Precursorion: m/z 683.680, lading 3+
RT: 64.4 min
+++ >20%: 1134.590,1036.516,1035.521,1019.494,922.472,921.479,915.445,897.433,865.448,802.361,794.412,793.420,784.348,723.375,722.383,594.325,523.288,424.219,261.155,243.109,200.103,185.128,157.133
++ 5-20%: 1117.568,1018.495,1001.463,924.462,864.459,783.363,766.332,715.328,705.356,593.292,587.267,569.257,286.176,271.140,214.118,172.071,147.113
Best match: ALTDN(+0.98)AQSLVNGAAQAVYNK - highly likely, 90%
Cleavages seen: 16 of 19; Source protein: C-phycocyanin alpha subunit (cpcA, Q54715); Position in protein: 43-62; Species: Synechocystis sp.; Precursor neutral mass: 2048.018 Da; Residues the ladder does not order: A1-L2, D4-A6
Peak annotations: y1 = 147.11, a2 = 157.13, int(NG) = 172.07, b2 = 185.13, int(AQ) = 200.10, int(VN) = 214.12, int(NGA) = 243.11, y2 = 261.16, int(VNG) = 271.14, b3 = 286.18, y3 = 424.22, y4 = 523.29, b6-H2O = 569.26, b6 = 587.27, y5 = 594.33, y6-NH3 = 705.36, b7 = 715.33, y6 = 722.38, y14-NH3++ = 723.38, b8-H2O = 784.35, y7 = 793.42, b8 = 802.36, y8 = 864.46, b9-H2O = 897.43, b9 = 915.45, y9 = 921.48, y10-NH3 = 1018.50, y10 = 1035.52, y10 iso1 = 1036.52, y11-NH3 = 1117.57, y11 = 1134.59

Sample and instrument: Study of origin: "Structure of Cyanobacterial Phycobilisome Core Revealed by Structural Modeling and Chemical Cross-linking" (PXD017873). The sample was obtained from Synechocystis sp. PCC 6803 substr. GT-S. The sample: treatment: BS3 chemical cross-linking. The proteins had been digested by trypsin. Instrument: Q Exactive HF.